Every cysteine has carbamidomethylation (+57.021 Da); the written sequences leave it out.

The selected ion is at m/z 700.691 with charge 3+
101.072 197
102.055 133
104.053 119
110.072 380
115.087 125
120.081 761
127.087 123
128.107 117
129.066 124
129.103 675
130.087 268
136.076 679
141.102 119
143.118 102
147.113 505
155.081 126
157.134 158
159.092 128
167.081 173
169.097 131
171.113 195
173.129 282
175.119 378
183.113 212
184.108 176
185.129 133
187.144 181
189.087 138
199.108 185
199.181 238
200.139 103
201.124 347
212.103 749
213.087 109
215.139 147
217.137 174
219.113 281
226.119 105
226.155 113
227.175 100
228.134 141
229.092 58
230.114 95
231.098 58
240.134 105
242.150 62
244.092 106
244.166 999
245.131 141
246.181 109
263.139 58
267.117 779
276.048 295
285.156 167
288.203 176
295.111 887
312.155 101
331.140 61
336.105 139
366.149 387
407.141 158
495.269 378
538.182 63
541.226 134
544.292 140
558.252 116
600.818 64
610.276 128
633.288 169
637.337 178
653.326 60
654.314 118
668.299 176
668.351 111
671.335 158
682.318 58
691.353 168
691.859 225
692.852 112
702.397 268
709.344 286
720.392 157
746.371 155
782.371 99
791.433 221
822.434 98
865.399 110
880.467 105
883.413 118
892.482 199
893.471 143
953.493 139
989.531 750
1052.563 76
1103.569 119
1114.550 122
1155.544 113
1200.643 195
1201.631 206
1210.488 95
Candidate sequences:
  VTENNLQTPNPTASEFIPK	99%
Mods: none; Molecular formula: C92H146N24O32; Bonds covered: 11 of 18; Protein match: PAN2-PAN3 deadenylation complex subunit PAN3 (PAN3, Q58A45); Position in protein: 278-296; Neutral mass: 2099.051 Da
Fragment assignments:
244.166: y_2
120.081: immonium F
989.531: y_9
129.103: y_1-H2O
147.113: y_1
495.269: y_9++
201.124: b_2
173.129: a_2
130.087: y_1-NH3
791.433: y_7
183.113: b_2-H2O
892.482: y_8
101.072: immonium Q
633.288: int. PTASEF
671.335: b_6
720.392: y_6
541.226: b_5-NH3
102.055: immonium E
1103.569: y_10
883.413: b_8-NH3
654.314: b_6-NH3
558.252: b_5
226.155: y_2-H2O
312.155: b_3-H2O
782.371: b_7-NH3
600.818: y_11++
653.326: b_6-H2O

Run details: Source organism: Homo sapiens. Cleavage enzyme: trypsin. Note that fragmentation was by HCD.